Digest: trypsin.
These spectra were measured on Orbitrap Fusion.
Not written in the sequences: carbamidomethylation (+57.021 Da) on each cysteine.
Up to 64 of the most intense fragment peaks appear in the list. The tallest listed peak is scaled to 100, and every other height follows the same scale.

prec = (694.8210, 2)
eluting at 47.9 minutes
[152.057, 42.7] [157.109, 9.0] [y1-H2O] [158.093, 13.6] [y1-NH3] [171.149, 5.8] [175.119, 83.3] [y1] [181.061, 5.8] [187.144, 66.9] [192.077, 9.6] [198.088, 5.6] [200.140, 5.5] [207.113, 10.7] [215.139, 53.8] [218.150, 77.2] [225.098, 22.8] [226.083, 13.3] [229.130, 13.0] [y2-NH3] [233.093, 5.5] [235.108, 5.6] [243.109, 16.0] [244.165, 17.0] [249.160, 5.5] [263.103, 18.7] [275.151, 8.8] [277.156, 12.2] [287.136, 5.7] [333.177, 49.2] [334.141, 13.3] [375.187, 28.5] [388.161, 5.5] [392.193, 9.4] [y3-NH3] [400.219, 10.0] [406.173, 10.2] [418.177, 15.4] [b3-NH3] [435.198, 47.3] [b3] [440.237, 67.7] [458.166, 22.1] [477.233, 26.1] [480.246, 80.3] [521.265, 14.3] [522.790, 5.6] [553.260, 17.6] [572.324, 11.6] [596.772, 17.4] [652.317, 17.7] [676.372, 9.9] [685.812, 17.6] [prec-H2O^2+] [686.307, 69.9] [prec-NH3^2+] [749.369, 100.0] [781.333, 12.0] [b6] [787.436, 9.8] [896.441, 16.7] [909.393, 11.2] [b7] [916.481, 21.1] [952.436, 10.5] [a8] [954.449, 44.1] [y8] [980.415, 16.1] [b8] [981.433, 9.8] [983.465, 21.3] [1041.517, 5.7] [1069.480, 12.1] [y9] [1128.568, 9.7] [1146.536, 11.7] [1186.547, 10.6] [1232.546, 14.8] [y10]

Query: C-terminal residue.
Residue: arginine (R).

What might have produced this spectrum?
RYDQSMQAYAR
Match confidence: secure, 98%
Looks chimeric with: QNYSFPPDHGAR [z=2] - b2 (243.109), b3 (406.173), y4 (440.237), y6 (652.317), y7 (749.369), y8 (896.441), y10 (1146.536)